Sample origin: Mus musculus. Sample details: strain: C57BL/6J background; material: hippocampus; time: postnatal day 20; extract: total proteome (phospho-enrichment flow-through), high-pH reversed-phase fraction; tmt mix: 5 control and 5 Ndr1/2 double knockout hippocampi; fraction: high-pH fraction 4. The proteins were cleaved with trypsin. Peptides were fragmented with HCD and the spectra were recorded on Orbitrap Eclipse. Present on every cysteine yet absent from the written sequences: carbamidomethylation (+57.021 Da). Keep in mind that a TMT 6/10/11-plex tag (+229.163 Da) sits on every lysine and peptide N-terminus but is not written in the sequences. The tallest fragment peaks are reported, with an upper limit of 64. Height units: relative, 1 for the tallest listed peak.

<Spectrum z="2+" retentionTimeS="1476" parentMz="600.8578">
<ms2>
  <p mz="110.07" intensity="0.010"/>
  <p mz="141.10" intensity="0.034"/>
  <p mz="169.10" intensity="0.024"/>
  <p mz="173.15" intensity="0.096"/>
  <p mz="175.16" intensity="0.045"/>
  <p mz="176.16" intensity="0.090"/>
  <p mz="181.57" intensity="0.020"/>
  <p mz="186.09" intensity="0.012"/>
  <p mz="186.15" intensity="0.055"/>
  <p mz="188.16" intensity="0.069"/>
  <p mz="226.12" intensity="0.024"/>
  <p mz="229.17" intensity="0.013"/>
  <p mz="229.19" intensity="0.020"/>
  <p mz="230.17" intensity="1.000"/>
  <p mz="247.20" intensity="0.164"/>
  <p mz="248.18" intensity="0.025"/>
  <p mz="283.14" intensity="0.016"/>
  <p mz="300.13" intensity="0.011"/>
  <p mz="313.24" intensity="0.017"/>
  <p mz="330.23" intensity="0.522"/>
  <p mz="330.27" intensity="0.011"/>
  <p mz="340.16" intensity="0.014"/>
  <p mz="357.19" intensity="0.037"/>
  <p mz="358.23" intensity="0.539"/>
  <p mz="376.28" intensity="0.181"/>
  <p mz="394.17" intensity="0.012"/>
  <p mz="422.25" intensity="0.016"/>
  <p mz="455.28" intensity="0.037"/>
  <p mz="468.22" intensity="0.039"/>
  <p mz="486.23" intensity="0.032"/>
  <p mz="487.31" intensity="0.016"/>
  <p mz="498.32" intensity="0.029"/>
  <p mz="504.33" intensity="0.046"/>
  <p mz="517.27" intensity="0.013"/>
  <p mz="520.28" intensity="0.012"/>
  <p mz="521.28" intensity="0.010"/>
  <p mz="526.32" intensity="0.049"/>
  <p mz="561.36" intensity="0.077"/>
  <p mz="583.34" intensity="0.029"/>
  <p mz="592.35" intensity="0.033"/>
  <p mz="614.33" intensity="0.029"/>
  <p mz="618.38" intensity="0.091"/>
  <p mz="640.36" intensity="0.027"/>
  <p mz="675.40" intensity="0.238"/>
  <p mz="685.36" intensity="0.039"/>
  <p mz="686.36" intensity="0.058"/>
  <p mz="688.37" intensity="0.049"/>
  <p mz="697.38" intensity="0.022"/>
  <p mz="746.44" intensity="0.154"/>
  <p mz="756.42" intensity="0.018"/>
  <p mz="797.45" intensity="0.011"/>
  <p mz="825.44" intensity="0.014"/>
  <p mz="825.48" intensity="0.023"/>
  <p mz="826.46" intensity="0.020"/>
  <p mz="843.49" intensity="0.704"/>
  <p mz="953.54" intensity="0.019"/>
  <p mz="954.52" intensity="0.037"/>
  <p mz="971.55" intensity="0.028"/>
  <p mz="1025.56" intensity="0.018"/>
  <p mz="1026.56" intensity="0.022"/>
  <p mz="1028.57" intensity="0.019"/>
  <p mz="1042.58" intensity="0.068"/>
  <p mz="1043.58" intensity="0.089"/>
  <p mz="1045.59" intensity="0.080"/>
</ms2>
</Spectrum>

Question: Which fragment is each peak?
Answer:
m/z 376.28: y1
m/z 504.33: y2
m/z 561.36: y3
m/z 618.38: y4
m/z 675.40: y5
m/z 746.44: y6
m/z 843.49: y7
m/z 422.25: y7(2+)
m/z 358.23: b1
m/z 455.28: b2
m/z 526.32: b3
m/z 583.34: b4
m/z 640.36: b5
m/z 697.38: b6
m/z 825.44: b7
m/z 487.31: y2-NH3
m/z 826.46: y7-NH3
m/z 330.23: a1
m/z 498.32: a3
m/z 797.45: a7
m/z 592.35: precursor-NH3(2+)
m/z 141.10: PA-CO internal
m/z 169.10: PA internal
m/z 186.09: GQ internal
m/z 226.12: PAG internal
m/z 283.14: PAGG internal
m/z 300.13: GGGQ internal
m/z 340.16: PAGGG internal
m/z 468.22: PAGGGQ internal
m/z 230.17: tag ion

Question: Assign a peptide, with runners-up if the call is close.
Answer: QPAGGGQK
ID confidence: 0.99

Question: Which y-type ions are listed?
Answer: y1, y2, y3, y4, y5, y6 and y7.